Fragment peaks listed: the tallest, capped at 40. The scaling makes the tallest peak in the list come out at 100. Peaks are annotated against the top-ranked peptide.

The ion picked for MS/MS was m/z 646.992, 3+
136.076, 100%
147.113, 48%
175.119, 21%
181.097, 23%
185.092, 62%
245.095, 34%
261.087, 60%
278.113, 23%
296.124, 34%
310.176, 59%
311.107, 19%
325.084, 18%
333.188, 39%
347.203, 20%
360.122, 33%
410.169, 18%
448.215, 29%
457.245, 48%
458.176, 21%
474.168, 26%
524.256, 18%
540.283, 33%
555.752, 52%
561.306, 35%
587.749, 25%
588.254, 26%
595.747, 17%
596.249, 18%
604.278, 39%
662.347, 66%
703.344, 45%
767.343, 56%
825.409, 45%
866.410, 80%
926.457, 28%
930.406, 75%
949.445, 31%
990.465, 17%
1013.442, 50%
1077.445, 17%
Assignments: -
Rank 1: unknown
Observed mass: 1937.954 Da

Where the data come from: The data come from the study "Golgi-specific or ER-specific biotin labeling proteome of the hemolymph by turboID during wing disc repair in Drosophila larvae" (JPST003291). Biological source: Drosophila melanogaster. Sample details: material: larval hemolymph; genotype: fat body Mgat2-V5-TurboID (Golgi-targeted); treatment: wing disc ablation. Enzymatic digestion was performed using trypsin. How were the spectra acquired? On Q Exactive, using HCD.